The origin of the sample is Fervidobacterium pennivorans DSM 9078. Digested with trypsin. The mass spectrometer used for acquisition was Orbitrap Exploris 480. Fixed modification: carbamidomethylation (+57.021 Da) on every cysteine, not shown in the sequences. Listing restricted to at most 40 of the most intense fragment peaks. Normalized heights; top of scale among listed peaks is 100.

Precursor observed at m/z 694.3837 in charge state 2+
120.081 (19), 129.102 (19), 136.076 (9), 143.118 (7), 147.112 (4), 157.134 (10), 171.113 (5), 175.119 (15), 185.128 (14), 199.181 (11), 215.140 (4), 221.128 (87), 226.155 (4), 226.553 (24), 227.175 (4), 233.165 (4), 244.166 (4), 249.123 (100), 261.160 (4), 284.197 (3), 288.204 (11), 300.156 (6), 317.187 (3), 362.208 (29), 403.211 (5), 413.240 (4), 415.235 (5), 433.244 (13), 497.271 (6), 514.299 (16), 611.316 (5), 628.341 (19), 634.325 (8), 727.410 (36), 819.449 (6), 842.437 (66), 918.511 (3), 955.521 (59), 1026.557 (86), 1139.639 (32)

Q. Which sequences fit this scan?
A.
- TFIAIDVNPEIR - very high, 99%

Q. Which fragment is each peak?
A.
- 120.081: imm. F
- 157.134: int(IA-CO)
- 175.119: y1
- 185.128: int(IA)
- 221.128: a2
- 233.165: int(FI-CO)
- 249.123: b2
- 261.160: int(FI)
- 288.204: y2
- 300.156: int(AID)
- 362.208: b3
- 413.240: int(IAID)
- 415.235: b4-H2O
- 433.244: b4
- 497.271: y4-NH3
- 514.299: y4
- 611.316: y5-NH3
- 628.341: y5
- 727.410: y6
- 842.437: y7
- 955.521: y8
- 1026.557: y9
- 1139.639: y10

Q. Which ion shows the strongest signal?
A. m/z 249.123 is assigned as b2, that is, the first 2 residues (TF), charge 1+.